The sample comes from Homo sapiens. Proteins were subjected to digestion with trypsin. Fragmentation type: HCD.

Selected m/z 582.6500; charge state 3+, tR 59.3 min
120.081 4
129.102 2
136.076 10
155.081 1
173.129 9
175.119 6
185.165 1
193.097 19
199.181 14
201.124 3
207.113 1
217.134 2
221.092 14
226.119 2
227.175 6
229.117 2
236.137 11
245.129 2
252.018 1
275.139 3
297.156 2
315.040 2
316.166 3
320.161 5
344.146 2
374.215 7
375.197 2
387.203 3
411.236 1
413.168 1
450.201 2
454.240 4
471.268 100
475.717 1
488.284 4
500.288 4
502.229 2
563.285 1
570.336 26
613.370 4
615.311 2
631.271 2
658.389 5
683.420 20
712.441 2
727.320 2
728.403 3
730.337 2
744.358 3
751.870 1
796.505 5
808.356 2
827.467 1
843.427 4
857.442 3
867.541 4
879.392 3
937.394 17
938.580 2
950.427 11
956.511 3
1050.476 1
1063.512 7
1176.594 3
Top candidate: GYVQ[Deamidated]DPFAALLVPGAAR
Confidence: highly likely, 90%
PTMs: deamidation on Q4
Elemental formula: C81H124N20O23
Precursor error: +7.6 ppm
Backbone bonds with an ion: 10 of 16
Precursor neutral mass: 1744.928 Da
Order taken from the database: G1-Y2, Q4-F7, G14-A16
Explained peaks: 120.081 (Imm-F), 136.076 (Imm-Y), 155.081 (int. PG), 175.119 (y1), 193.097 (a2), 199.181 (int. LL-CO), 201.124 (int. VQ[Deamidated]-CO), 217.134 (int. PF-CO), 221.092 (b2), 226.119 (int. PGA), 227.175 (int. LL), 229.117 (int. VQ[Deamidated]), 236.137 (y5(2+)), 245.129 (int. PF), 297.156 (int. PGAA), 316.166 (int. PFA), 320.161 (b3), 344.146 (int. VQ[Deamidated]D), 374.215 (y4), 387.203 (int. PFAA), 454.240 (y5-NH3), 471.268 (y5), 500.288 (int. PFAAL), 570.336 (y6), 613.370 (int. PFAALL), 683.420 (y7), 796.505 (y8), 808.356 (b7), 867.541 (y9), 879.392 (b8), 938.580 (y10), 950.427 (b9), 1063.512 (b10), 1176.594 (b11)